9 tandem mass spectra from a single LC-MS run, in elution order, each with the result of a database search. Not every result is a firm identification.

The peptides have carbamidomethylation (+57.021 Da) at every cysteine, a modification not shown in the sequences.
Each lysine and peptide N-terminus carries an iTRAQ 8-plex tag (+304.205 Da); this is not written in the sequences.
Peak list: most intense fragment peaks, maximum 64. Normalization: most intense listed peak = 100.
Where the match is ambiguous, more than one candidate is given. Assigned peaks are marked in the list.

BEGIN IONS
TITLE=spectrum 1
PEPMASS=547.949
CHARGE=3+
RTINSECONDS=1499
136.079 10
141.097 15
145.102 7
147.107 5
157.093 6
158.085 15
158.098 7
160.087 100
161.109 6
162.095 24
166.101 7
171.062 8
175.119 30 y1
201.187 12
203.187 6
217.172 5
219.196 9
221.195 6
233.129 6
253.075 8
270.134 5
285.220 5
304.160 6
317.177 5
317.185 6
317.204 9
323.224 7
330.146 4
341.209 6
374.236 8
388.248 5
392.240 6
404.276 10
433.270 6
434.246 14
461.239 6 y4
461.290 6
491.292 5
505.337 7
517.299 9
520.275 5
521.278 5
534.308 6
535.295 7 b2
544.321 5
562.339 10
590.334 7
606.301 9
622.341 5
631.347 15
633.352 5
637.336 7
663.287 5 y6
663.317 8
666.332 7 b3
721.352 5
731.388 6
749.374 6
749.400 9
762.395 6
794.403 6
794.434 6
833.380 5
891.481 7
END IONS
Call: TEMVTISDASQR (90%)
PTMs: only the fixed ones | Elemental formula: C60[13C]7H116N19[15N]O25S | Share of listed intensity explained: 9% | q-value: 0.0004 | Stretches of unproven order: T1-E2, V4-I6, S7-D8, A9-Q11

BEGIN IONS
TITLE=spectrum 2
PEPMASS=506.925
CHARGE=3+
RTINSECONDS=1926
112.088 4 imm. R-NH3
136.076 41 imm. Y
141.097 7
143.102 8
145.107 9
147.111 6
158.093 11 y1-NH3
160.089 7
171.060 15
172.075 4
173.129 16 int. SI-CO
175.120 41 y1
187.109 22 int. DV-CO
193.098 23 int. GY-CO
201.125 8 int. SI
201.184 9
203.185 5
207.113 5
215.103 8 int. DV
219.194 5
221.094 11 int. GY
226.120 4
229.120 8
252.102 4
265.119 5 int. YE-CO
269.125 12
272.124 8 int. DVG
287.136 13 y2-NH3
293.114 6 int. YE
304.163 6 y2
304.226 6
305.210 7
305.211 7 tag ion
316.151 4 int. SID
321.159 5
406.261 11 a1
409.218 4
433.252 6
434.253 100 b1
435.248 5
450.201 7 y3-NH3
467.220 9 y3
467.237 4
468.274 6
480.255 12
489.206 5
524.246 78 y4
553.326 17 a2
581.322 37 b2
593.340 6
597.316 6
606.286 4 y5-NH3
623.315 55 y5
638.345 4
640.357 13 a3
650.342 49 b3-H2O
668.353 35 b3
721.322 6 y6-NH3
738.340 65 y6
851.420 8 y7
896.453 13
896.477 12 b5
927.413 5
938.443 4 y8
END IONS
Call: EFSIDVGYER (99%)
PTMs: only the fixed ones | Elemental formula: C61[13C]7H103N16[15N]O22 | Share of listed intensity explained: 79% | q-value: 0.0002 | Stretches of unproven order: none

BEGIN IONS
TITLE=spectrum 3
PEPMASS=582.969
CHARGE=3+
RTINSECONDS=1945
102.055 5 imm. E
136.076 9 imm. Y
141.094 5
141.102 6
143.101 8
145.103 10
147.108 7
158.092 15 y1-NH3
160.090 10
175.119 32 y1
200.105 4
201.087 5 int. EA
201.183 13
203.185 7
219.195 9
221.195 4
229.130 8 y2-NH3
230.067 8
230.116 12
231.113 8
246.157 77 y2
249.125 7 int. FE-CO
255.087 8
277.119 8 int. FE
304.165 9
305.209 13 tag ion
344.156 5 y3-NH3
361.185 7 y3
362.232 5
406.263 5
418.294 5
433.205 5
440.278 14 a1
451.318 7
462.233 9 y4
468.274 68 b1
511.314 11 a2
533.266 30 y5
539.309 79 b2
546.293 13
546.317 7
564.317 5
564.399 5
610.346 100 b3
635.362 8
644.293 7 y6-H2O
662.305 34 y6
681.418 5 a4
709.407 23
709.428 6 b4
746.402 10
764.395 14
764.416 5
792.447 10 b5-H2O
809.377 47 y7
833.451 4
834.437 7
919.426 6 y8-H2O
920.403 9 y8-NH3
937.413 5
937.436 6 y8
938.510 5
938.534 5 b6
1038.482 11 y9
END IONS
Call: YAAVTQFEATDAR (99%)
PTMs: only the fixed ones | Elemental formula: C70[13C]7H119N20[15N]O25 | Share of listed intensity explained: 71% | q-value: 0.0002 | Stretches of unproven order: none

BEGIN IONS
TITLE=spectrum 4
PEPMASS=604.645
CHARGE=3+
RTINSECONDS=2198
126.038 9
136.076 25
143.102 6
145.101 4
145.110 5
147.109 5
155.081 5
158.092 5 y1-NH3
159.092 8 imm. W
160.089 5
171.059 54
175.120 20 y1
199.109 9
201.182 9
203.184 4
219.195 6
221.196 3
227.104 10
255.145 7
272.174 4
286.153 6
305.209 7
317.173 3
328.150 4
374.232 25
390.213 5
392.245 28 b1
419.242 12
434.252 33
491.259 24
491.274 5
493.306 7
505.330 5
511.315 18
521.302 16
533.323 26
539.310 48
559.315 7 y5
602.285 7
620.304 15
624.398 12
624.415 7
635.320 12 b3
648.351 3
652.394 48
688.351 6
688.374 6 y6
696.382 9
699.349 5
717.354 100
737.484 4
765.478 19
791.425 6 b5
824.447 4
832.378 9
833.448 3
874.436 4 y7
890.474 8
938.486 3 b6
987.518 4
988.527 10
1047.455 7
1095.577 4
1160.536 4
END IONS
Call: SQDVGFWEGEVVR (90%)
PTMs: only the fixed ones | Elemental formula: C74[13C]7H122N21[15N]O25 | Share of listed intensity explained: 12% | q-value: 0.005 | Stretches of unproven order: Q2-D3, V4-G5, G9-V12

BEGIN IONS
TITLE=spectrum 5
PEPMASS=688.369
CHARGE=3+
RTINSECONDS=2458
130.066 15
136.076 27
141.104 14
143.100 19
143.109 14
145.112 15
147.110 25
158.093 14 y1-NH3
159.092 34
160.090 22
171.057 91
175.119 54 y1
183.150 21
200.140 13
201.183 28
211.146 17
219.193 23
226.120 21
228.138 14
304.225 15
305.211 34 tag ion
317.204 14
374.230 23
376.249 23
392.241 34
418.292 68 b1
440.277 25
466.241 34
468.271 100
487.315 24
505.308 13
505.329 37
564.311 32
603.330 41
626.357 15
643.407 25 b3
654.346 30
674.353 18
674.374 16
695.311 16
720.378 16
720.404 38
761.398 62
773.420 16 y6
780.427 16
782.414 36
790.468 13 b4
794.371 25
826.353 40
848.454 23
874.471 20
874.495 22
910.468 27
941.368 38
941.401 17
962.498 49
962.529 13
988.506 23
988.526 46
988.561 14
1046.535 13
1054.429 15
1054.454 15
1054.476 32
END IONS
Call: LPQFVQSADLEVQER (90%)
PTMs: only the fixed ones | Elemental formula: C84[13C]7H147N24[15N]O29 | Share of listed intensity explained: 13% | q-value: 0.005 | Stretches of unproven order: P2-Q3, V5-D9, L10-E14

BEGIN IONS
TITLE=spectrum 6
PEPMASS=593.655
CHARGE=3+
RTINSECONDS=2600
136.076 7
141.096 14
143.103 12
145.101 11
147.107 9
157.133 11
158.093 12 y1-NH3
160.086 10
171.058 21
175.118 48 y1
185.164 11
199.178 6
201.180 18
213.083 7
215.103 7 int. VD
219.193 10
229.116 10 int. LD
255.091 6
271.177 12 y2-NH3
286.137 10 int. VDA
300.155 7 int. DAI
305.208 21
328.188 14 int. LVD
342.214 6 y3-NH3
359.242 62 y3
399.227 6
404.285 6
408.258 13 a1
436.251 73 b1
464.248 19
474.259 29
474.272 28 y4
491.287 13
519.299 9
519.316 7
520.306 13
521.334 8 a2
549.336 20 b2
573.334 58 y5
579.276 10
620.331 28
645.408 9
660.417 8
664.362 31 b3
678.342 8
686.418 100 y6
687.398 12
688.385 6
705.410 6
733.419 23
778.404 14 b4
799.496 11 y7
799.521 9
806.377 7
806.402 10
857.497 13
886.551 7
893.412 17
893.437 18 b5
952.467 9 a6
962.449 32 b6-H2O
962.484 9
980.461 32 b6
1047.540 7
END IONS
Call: MLDNDSILVDAIR (99%)
PTMs: only the fixed ones | Elemental formula: C69[13C]7H131N20[15N]O25S | Share of listed intensity explained: 58% | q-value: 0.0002 | Stretches of unproven order: A11-I12
Probable second peptide in the scan: WELLQQVDTSTR (3+, m/z 593.99): y4 464.248, y5 579.276, b2 620.331, y6 678.342, b3 733.419, y7 806.402, y9 1047.540

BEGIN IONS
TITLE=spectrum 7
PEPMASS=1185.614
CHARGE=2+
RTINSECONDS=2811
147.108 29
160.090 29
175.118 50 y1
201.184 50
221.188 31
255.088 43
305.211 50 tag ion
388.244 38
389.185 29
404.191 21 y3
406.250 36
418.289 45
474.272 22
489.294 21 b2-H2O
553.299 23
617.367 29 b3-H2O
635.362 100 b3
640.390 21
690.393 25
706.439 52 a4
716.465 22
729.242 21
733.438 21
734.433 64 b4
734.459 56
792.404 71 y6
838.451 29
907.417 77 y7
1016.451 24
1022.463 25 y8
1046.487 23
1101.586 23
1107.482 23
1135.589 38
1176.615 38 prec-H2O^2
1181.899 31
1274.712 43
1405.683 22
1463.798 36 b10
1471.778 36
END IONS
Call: TTQVPQYILDDFIQNDR (90%)
PTMs: only the fixed ones | Elemental formula: C98[13C]7H164N27[15N]O34 | Share of listed intensity explained: 43% | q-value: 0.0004 | Stretches of unproven order: T1-Q3, P5-L9, F12-Q14, N15-D16

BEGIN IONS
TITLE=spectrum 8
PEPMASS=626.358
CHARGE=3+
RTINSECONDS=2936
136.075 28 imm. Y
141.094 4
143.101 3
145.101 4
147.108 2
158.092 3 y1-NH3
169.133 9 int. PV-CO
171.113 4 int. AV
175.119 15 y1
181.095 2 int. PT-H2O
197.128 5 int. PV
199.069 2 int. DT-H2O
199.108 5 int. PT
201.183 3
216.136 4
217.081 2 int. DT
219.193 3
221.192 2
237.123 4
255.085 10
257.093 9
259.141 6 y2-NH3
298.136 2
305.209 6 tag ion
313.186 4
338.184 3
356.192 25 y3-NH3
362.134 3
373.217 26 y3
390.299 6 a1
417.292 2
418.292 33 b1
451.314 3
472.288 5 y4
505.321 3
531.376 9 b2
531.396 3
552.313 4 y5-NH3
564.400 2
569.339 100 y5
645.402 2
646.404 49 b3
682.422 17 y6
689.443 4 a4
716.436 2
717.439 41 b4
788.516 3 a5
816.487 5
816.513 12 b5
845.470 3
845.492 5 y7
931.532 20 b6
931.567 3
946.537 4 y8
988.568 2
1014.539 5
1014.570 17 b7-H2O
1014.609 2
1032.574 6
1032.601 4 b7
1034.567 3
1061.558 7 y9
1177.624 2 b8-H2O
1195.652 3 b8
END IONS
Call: LLDAVDTYIPVPTR (99%)
PTMs: only the fixed ones | Elemental formula: C79[13C]7H141N20[15N]O25 | Share of listed intensity explained: 82% | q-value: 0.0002 | Stretches of unproven order: P12-T13

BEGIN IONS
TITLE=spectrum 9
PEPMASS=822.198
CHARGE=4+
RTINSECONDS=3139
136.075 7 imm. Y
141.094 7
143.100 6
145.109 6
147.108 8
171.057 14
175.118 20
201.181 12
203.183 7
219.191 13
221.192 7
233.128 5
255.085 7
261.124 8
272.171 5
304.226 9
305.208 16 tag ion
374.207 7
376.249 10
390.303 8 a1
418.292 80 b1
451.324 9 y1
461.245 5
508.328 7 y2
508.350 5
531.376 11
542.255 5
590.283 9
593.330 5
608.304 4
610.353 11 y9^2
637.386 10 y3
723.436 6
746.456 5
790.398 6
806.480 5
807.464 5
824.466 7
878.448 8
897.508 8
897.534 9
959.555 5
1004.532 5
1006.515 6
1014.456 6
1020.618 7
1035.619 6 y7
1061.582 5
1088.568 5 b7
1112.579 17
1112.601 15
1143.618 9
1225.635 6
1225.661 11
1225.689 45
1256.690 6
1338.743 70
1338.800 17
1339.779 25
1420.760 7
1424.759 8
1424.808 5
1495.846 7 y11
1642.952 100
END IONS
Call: IPVTDEEQTNVPYIYAIGDILEGK (60%) or something unlisted (40%)

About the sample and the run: Biological source: Mus musculus. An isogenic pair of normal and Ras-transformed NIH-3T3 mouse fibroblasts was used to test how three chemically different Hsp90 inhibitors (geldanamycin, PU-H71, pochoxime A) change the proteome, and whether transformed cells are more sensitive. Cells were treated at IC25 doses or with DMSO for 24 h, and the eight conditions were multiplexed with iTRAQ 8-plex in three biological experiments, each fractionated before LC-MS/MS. Sample details: material: cultured fibroblast cells; time: 24 h treatment; medium: DMEM with 10% fetal bovine serum; mixed in run: normal NIH-3T3 and Ras-transformed NIH-3T3 cells treated with vehicle (DMSO), geldanamycin, PU-H71 or pochoxime A. Cleavage enzyme: trypsin. Instrument = TripleTOF 5600.